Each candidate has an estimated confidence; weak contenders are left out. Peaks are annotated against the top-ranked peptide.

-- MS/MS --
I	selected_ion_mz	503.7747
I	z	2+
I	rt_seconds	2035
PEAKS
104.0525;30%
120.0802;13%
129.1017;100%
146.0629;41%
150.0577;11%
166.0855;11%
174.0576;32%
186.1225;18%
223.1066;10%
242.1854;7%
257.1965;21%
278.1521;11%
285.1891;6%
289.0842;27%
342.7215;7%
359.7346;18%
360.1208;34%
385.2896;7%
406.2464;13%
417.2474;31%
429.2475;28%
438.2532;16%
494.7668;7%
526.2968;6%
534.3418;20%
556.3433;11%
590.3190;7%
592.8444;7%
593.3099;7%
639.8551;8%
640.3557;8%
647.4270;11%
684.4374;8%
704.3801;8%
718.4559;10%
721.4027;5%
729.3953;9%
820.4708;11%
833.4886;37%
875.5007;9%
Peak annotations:
- 150.0577: y1
- 278.1521: y2
- 406.2464: y3
- 534.3418: y4
- 647.4270: y5
- 718.4559: y6
- 359.7346: y6++
- 833.4886: y7
- 417.2474: y7++
- 174.0576: b1
- 289.0842: b2
- 360.1208: b3
- 729.3953: b6
- 429.2475: b7++
- 146.0629: a1
- 494.7668: precursor-H2O++
- 242.1854: int. IK
- 257.1965: int. KK
- 385.2896: int. KKK
- 104.0525: immonium M
Proposed peptide: [Acetyl]-MDAIKKKM
Estimated confidence: very strong, 99%
Modifications: acetylation on the N-terminus; Chemical formula: C43H79N11O12S2; Calculated mass: 1005.5351 Da; Mass error: -0.3 ppm; Matched intensity: 60%; Measured neutral mass: 1005.535 Da; Order not fixed by the main ion series: none

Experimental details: The sample was obtained from Homo sapiens. Tandem mass spectra were obtained by HCD.